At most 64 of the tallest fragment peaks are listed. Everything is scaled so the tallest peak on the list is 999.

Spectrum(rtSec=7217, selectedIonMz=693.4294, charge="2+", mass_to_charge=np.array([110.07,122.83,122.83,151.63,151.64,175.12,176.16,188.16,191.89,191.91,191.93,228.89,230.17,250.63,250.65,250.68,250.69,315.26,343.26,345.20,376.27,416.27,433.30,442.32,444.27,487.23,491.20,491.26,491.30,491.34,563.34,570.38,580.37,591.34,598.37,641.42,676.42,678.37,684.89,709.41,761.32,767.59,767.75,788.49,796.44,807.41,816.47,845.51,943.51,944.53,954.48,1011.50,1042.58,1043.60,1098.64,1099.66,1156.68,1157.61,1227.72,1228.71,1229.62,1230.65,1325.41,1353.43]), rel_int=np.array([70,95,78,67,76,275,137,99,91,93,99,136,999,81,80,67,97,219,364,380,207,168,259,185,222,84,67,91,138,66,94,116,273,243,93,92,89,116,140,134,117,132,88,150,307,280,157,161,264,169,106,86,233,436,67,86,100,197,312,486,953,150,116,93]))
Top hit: (tmt)-IVQAFGPGVLR [confident, 99%]
Molecular formula: C62[13C]4H109N16[15N]O15; Share of listed intensity explained: 30%; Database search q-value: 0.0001; Protein: Dephospho-CoA kinase (coaE, A0AAC9Q2G8); Residues: 50-60; Species: Lacticaseibacillus rhamnosus; Observed mass: 1384.844 Da; Order taken from the database: P7-V9
Marked peaks: y1 175.12, y6 598.37, y8 816.47, y9 944.53, y10 1043.60, b1 343.26, b2 442.32, b3 570.38, b4 641.42, b5 788.49, b6 845.51, b9 1098.64, a1 315.26, tag ion 230.17
Another precursor seems to contribute: (tmt)-DVFSEFGK(tmt) (2+, m/z 693.89): y1 376.27, y2 433.30, b2 444.27, y3 580.37, b3 591.34, b4 678.37, y4 709.41, y5 796.44, b5 807.41, y6 943.51, b6 954.48, b7 1011.50, y7 1042.58

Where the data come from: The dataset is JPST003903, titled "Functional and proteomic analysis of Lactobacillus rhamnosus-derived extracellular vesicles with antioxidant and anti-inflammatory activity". The biological source of the sample is Lacticaseibacillus rhamnosus. Sample details: strain: BS-Pro-8 (KCTC 15876BP); material: bacterial vesicles (extracellular vesicles and cell-derived vesicles, pooled); method: TMT 6-plex, nano-LC C18, Orbitrap Exploris 480; tmt channels: extracellular vesicles and cell-derived vesicles. Enzymatic digestion was performed using trypsin. The technique used to fragment the peptides was HCD.